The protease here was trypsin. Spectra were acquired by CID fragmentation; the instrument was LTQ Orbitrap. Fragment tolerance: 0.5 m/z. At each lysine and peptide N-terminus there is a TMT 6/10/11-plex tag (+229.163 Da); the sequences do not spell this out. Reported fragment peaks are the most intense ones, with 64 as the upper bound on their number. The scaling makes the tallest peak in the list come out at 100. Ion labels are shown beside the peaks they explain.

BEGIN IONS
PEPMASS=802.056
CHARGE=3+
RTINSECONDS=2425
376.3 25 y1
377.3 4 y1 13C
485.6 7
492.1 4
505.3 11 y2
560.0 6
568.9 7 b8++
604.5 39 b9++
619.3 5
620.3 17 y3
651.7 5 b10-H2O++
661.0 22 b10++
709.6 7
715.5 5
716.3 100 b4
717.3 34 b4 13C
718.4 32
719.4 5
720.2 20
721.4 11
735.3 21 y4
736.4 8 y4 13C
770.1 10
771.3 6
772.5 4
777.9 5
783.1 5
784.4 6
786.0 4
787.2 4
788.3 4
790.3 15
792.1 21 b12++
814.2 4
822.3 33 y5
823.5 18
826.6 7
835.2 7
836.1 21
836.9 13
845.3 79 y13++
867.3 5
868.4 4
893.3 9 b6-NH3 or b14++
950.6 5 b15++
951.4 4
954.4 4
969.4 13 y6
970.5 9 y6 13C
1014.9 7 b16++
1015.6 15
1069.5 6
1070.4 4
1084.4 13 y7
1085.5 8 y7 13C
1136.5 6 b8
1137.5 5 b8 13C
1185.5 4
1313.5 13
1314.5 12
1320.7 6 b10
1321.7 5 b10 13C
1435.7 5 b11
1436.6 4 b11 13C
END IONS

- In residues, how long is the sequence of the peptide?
  Number of residues: 17.

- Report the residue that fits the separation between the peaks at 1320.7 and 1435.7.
  The residue matching the gap of 115.0 is aspartate (D), residue mass 115.0.

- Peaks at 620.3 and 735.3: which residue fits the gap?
  Gap of 115.0 observed, consistent with residue mass 115.0 for aspartate (D).

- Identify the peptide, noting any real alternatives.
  {"NDQEPPPEALDFSDDEK": "99%"}

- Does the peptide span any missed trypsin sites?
  Zero.

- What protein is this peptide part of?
  H/ACA ribonucleoprotein complex non-core subunit NAF1 (NAF1, Q96HR8), residues 303 to 319.

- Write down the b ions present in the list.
  b4, b8, b9, b10, b11, b12, b15 and b16.